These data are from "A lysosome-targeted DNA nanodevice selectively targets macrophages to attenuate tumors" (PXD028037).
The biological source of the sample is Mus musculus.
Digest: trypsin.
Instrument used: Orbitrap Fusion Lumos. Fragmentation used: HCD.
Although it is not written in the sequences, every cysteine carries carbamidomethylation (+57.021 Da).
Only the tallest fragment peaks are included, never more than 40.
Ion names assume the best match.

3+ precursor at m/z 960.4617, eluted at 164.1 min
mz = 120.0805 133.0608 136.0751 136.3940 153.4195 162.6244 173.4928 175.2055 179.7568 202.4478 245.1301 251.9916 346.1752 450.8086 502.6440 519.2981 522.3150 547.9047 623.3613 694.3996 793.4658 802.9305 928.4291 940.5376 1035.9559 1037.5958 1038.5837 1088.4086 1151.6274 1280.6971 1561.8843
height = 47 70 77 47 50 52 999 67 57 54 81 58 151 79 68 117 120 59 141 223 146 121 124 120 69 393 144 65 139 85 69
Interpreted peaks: 522.3150 (y4), 623.3613 (y5), 694.3996 (y6), 793.4658 (y7), 940.5376 (y8), 1037.5958 (y9), 519.2981 (y9++), 1151.6274 (y10), 1561.8843 (y14), 346.1752 (b3-H2O), 245.1301 (PF internal), 120.0805 (immonium F), 136.0751 (immonium Y)
Leading candidate: YSIFEDSSNCDPTVLNPFVATPLHR
Posterior probability: 90%
Intensity explained: 45%
Backbone bonds with an ion: 8 of 24
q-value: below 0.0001
Measured neutral mass: 2878.363 Da
Stretches of unproven order: Y1-D11, P12-L15, P22-R25